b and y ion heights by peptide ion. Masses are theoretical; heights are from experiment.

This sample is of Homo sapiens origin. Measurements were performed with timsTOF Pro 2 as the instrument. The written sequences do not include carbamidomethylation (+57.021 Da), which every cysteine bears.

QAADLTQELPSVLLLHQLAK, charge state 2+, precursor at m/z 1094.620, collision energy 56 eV
386.167(76)[b4] 459.293(66)[y4] 499.251(86)[b5]
596.352(100)[y5] 600.299(70)[b6] 709.436(67)[y6]
822.520(91)[y7] 857.400(50)[b8] 935.604(42)[y8]
970.484(53)[b9] 1034.672(33)[y9] 1218.757(26)[y11]
1331.841(47)[y12] 1460.884(47)[y13]

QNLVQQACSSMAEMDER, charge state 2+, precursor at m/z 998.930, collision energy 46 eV
304.162(29)[y2] 356.193(92)[b3] 419.188(50)[y3]
455.261(100)[b4] 550.229(53)[y4] 583.320(41)[b5]
679.272(21)[y5] 711.378(37)[b6] 750.309(35)[y6]
782.416(25)[b7] 881.349(18)[y7] 942.446(31)[b8]
968.381(60)[y8] 1055.413(29)[y9] 1116.510(29)[b10]
1215.444(8)[y10] 1286.481(27)[y11] 1318.588(25)[b12]
1414.540(31)[y12] 1542.598(25)[y13]

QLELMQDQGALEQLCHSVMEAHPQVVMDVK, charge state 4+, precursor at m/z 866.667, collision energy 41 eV
242.150(91)[b2] 246.181(62)[y2] 371.193(52)[b3]
458.252(89)[y8++] 484.277(60)[b4] 492.249(30)[y4]
591.317(39)[y5] 615.317(29)[b5] 690.385(18)[y6]
692.342(100)[y12++] 741.876(64)[y13++] 743.376(40)[b6]
785.392(45)[y14++] 818.444(76)[y7] 853.921(61)[y15++]
858.403(97)[b7] 915.497(33)[y8] 933.937(40)[y16++]
1054.508(55)[y18++] 1114.520(29)[b10] 1119.029(59)[y19++]
1171.035(46)[b20++] 1175.571(67)[y20++] 1211.090(74)[y21++]
1303.630(46)[y23++] 1356.646(11)[b12]

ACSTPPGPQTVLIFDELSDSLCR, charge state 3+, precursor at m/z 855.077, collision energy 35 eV
335.150(52)[y2] 420.155(70)[b4] 448.234(69)[y3]
490.229(68)[y8++] 535.266(55)[y4] 614.260(66)[b6]
650.293(73)[y5] 737.325(48)[y6] 850.409(73)[y7]
979.451(32)[y8] 997.441(100)[b10] 1094.478(47)[y9]
1096.509(68)[b11] 1209.593(34)[b12]

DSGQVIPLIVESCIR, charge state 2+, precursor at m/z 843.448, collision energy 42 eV
388.146(100)[b4] 448.234(65)[y3] 487.215(45)[b5]
763.377(22)[y6] 876.461(61)[y7] 1086.598(72)[y9]
1199.682(59)[y10]

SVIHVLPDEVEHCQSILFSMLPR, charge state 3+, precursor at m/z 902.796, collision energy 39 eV
437.251(53)[b4] 516.296(70)[y4] 536.319(89)[b5]
649.403(65)[b6] 676.347(76)[y11++] 678.351(10)[b12++]
750.397(64)[y6] 809.397(77)[y13++] 822.396(73)[b14++]
976.565(55)[y8] 990.525(100)[b9] 1029.493(93)[y17++]
1063.597(47)[y9] 1086.035(63)[y18++] 1218.636(73)[b11]

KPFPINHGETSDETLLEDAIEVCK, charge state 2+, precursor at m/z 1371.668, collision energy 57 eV
373.223(100)[b3] 406.212(49)[y3] 535.254(60)[y4]
697.403(94)[b6] 719.376(77)[y6] 834.403(81)[y7]
1208.606(60)[b11]

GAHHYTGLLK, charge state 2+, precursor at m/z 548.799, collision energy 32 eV
260.197(61)[y2] 266.125(5)[b3] 373.281(48)[y3]
403.184(51)[b4] 430.302(100)[y4] 531.350(41)[y5]
566.247(11)[b5] 667.295(22)[b6] 694.413(48)[y6]
724.316(50)[b7] 831.472(50)[y7] 837.400(73)[b8]
950.484(25)[b9] 968.531(44)[y8]

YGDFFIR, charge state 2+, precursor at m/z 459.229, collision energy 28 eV
288.203(27)[y2] 336.119(10)[b3] 435.271(18)[y3]
582.340(26)[y4] 697.367(40)[y5] 754.388(100)[y6]

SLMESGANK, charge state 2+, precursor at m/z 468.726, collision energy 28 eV
332.193(100)[y3] 389.214(83)[y4] 461.206(63)[b4]
476.246(21)[y5] 605.289(76)[y6] 736.329(40)[y7]

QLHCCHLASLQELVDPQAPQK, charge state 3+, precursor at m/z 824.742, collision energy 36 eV
372.224(82)[y3] 392.203(94)[y7++] 418.668(57)[b6++]
443.261(34)[y4] 510.729(69)[b8++] 539.240(39)[b4]
554.245(74)[b9++] 610.787(95)[b10++] 668.373(100)[y6]
674.816(76)[b11++] 726.888(62)[y13++] 739.337(78)[b12++]
783.400(67)[y7] 795.879(63)[b13++] 836.329(49)[b6]
845.414(47)[b14++] 882.468(57)[y8] 902.927(41)[b15++]
949.413(10)[b7] 995.552(56)[y9] 1015.483(58)[b17++]
1020.450(27)[b8] 1051.001(49)[b18++] 1107.482(51)[b9]
1124.595(21)[y10] 1252.653(27)[y11]

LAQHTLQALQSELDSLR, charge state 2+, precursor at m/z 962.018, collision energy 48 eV
450.246(79)[b4] 551.294(57)[b5] 664.378(41)[b6]
732.389(47)[y6] 792.436(43)[b7] 819.421(74)[y7]
863.473(62)[b8] 947.479(100)[y8] 1060.563(27)[y9]
1131.600(57)[y10] 1259.659(62)[y11] 1433.775(71)[b13]